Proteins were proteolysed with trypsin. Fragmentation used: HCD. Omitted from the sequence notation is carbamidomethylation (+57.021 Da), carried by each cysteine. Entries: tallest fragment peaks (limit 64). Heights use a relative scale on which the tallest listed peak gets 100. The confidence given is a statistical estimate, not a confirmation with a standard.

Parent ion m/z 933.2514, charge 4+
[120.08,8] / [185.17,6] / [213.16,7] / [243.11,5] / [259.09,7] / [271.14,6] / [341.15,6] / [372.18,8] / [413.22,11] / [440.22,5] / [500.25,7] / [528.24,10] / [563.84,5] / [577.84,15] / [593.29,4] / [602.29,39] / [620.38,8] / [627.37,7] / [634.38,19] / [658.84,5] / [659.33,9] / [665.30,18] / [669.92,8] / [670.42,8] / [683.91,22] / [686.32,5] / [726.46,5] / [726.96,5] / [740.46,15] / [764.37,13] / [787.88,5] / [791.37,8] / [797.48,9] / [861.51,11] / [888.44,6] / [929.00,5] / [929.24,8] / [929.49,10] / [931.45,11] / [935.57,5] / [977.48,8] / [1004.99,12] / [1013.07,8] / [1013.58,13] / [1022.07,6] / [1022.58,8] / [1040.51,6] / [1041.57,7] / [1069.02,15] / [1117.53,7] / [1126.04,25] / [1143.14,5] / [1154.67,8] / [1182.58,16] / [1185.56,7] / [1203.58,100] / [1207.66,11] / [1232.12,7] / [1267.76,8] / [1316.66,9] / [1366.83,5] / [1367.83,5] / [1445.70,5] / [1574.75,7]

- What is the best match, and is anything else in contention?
  VGNTQWKKVLIVLNGAFSSIEEIPENVVHDHEK [99%]

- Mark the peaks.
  [(120.08, "imm. F"), (185.17, "int VL-CO"), (213.16, "int VL"), (243.11, "int NGA"), (259.09, "int EE"), (271.14, "b3"), (341.15, "int PEN"), (372.18, "b4"), (413.22, "y3"), (440.22, "int PENV"), (500.25, "b5"), (528.24, "y4"), (577.84, "b10++"), (593.29, "y10-H2O++"), (602.29, "y10++"), (634.38, "b11++"), (658.84, "y11++"), (665.30, "y5"), (683.91, "b12++"), (686.32, "b6"), (740.46, "b13++"), (764.37, "y6"), (787.88, "y13++"), (797.48, "b14++"), (861.51, "b16++"), (929.00, "precursor-NH3++++"), (929.24, "precursor-NH3++++ 13C"), (929.49, "precursor-NH3++++ 13C2"), (931.45, "y16++"), (977.48, "y8"), (1004.99, "y17++"), (1013.07, "b19-H2O++"), (1013.58, "b19-H2O++ 13C"), (1022.07, "b19++"), (1022.58, "b19++ 13C"), (1040.51, "y18++"), (1069.02, "y19++"), (1117.53, "y20-NH3++"), (1126.04, "y20++"), (1143.14, "b21++"), (1154.67, "b10"), (1182.58, "y21++"), (1185.56, "y10-H2O"), (1203.58, "y10"), (1207.66, "b22++"), (1232.12, "y22++"), (1267.76, "b11"), (1316.66, "y11"), (1366.83, "b12"), (1367.83, "b12 13C"), (1445.70, "y12"), (1574.75, "y13")]

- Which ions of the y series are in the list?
  y3, y4, y5, y6, y8, y10, y11, y12, y13, y16, y17, y18, y19, y20, y21 and y22.

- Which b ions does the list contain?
  b3, b4, b5, b6, b10, b11, b12, b13, b14, b16, b19, b21 and b22.